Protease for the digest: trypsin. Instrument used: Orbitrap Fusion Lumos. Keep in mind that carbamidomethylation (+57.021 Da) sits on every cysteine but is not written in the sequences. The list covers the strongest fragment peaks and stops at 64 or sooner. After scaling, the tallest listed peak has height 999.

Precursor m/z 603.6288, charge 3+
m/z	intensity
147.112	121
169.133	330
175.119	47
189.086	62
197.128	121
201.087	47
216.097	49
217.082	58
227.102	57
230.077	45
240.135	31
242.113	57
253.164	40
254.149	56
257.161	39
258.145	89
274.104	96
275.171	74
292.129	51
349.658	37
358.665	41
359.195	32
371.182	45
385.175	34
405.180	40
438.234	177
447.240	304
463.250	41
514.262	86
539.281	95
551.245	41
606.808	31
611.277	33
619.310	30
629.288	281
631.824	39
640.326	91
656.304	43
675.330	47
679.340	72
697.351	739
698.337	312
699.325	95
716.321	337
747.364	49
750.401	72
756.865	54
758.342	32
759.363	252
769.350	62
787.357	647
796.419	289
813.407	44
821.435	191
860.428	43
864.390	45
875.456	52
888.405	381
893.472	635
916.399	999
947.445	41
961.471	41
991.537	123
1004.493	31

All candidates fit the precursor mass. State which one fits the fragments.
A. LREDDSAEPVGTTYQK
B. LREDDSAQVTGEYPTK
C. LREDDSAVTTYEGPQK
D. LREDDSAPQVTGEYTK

LREDDSAEPVGTTYQK, listed as A.

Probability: 99%
Peak labels:
147.112 → y1
275.171 → y2
438.234 → y3
539.281 → y4
640.326 → y5
697.351 → y6
796.419 → y7
893.472 → y8
447.240 → y8^2
514.262 → b4
629.288 → b5
716.321 → b6
358.665 → b6^2
787.357 → b7
916.399 → b8
257.161 → y2-H2O
258.145 → y2-NH3
679.340 → y6-H2O
875.456 → y8-H2O
253.164 → b2-NH3
611.277 → b5-H2O
349.658 → b6-H2O^2
769.350 → b7-H2O
385.175 → b7-H2O^2
759.363 → a7
888.405 → a8
169.133 → int(PV-CO)
197.128 → int(PV)
201.087 → int(AE)
227.102 → int(EP)
254.149 → int(PVG)
274.104 → int(DSA)
292.129 → int(YQ)
619.310 → int(PVGTTY)